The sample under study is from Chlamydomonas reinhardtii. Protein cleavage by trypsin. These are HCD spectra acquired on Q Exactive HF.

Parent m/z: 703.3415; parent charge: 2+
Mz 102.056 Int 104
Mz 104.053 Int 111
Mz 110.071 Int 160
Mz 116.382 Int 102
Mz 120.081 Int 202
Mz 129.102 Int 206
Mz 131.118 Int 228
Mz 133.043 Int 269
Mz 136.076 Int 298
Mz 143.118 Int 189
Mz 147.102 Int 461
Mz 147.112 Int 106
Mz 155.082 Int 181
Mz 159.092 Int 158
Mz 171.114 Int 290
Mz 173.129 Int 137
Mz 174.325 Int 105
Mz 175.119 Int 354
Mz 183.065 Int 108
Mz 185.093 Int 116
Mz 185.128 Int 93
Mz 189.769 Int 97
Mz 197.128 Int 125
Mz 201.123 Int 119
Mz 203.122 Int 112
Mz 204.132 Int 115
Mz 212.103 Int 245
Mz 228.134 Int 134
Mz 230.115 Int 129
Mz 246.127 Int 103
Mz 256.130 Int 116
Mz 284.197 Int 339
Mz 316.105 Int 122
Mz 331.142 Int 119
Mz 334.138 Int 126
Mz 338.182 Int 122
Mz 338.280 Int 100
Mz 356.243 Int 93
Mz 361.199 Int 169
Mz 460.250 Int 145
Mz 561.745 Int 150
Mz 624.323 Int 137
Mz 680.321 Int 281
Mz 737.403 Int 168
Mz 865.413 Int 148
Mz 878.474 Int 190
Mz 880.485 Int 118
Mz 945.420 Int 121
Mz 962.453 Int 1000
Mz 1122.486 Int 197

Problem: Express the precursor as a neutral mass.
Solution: Taking the proton mass 1.00728 off the m/z and then multiplying by 2 gives 1404.668 Da.

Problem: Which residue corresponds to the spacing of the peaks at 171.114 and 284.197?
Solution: The residue matching the gap of 113.083 is leucine or isoleucine (L/I), residue mass 113.084.

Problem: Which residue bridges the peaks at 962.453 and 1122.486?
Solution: Gap: 160.033 | Match: cysteine (C) with carbamidomethylation | Residue mass: 160.031

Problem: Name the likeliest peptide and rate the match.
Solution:
1. GLLC(+57.02)PNAPNMYR: high, 99%

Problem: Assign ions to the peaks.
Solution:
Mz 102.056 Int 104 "n/a"
Mz 104.053 Int 111 "immonium M"
Mz 110.071 Int 160 "n/a"
Mz 116.382 Int 102 "n/a"
Mz 120.081 Int 202 "n/a"
Mz 129.102 Int 206 "n/a"
Mz 131.118 Int 228 "n/a"
Mz 133.043 Int 269 "immonium C(cam)"
Mz 136.076 Int 298 "immonium Y"
Mz 143.118 Int 189 "a2"
Mz 147.102 Int 461 "n/a"
Mz 147.112 Int 106 "n/a"
Mz 155.082 Int 181 "n/a"
Mz 159.092 Int 158 "n/a"
Mz 171.114 Int 290 "b2"
Mz 173.129 Int 137 "n/a"
Mz 174.325 Int 105 "n/a"
Mz 175.119 Int 354 "y1"
Mz 183.065 Int 108 "n/a"
Mz 185.093 Int 116 "n/a"
Mz 185.128 Int 93 "n/a"
Mz 189.769 Int 97 "n/a"
Mz 197.128 Int 125 "n/a"
Mz 201.123 Int 119 "n/a"
Mz 203.122 Int 112 "n/a"
Mz 204.132 Int 115 "n/a"
Mz 212.103 Int 245 "n/a"
Mz 228.134 Int 134 "n/a"
Mz 230.115 Int 129 "n/a"
Mz 246.127 Int 103 "n/a"
Mz 256.130 Int 116 "n/a"
Mz 284.197 Int 339 "b3"
Mz 316.105 Int 122 "n/a"
Mz 331.142 Int 119 "n/a"
Mz 334.138 Int 126 "n/a"
Mz 338.182 Int 122 "y2"
Mz 338.280 Int 100 "n/a"
Mz 356.243 Int 93 "n/a"
Mz 361.199 Int 169 "n/a"
Mz 460.250 Int 145 "n/a"
Mz 561.745 Int 150 "y9++"
Mz 624.323 Int 137 "n/a"
Mz 680.321 Int 281 "y5"
Mz 737.403 Int 168 "n/a"
Mz 865.413 Int 148 "n/a"
Mz 878.474 Int 190 "n/a"
Mz 880.485 Int 118 "n/a"
Mz 945.420 Int 121 "y8-NH3"
Mz 962.453 Int 1000 "y8"
Mz 1122.486 Int 197 "y9"

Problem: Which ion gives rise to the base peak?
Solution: m/z 962.453 is labelled y8, which refers to the last 8 residues (PNAPNMYR), charge 1+.

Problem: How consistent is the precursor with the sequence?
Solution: m/z calculated: 703.3394. Resulting error: +3.0 ppm.

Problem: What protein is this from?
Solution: Autolysin (P31178), residues 430 to 441; the same sequence is also encoded elsewhere (other genes: 6).